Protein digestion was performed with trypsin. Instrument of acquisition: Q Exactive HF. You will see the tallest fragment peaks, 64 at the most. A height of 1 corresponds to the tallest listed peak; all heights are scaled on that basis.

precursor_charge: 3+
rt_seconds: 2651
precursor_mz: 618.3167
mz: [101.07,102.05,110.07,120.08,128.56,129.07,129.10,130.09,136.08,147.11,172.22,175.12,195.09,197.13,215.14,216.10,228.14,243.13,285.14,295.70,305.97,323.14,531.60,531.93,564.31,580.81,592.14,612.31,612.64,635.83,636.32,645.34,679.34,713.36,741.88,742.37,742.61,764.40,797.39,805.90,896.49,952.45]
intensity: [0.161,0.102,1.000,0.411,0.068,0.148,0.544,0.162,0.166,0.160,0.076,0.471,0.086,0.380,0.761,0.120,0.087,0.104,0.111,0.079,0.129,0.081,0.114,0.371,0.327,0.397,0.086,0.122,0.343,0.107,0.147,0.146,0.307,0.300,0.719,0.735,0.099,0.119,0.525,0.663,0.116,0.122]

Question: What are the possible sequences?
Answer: EIQGHQPRIDDIFER
Conf.: 0.99
Not ruled out: none

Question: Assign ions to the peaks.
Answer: {"y1": 175.12, "y4": 564.31, "y5": 679.34, "y9^2": 580.81, "y11^2": 713.36, "y12^2": 741.88, "y13^2": 805.90, "b2": 243.13, "y10-18^2": 635.83, "y13-17^2": 797.39, "b11-18^2": 636.32, "a1": 102.05, "a2": 215.14, "prec-18^3": 612.31, "prec-17^3": 612.64, "GH internal": 195.09, "QGH internal": 323.14, "immonium Q": 101.07, "immonium H": 110.07, "immonium F": 120.08}

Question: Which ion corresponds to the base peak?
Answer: The ion immonium H gives the peak at m/z 110.07; it corresponds to the immonium ion of histidine.